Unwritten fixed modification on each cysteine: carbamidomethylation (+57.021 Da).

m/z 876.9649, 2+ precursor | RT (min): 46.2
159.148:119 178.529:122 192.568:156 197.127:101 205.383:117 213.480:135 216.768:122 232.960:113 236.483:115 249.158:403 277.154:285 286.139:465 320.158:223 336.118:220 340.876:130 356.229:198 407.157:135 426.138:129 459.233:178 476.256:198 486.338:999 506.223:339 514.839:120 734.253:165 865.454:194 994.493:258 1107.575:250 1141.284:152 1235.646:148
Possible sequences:
  YLIQQLEIEFPGFR | probable, 90%
Molecular formula: C84H125N19O22 | Intensity explained: 30% | Cleavages seen: 6 of 13 | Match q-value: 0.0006 | Protein: cysteine desulfurase (Fjoh_2511, A5FGX3) | Species: Flavobacterium johnsoniae | Observed mass: 1751.915 Da | Order not shown by the fragments: Y1-L2, I3-Q4, I8-F10, P11-R14
Ions assigned: 476.256 (y4); 865.454 (y7); 994.493 (y8); 1107.575 (y9); 1235.646 (y10); 277.154 (b2); 459.233 (y4-17); 249.158 (a2)

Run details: The material is from Flavobacterium johnsoniae UW101. The sample: strain: UW101; material: soluble fraction; extract: SDS-PAGE gel bands, trypsin digest. The sample was digested using trypsin. Mass spectrometer: Orbitrap Fusion Lumos.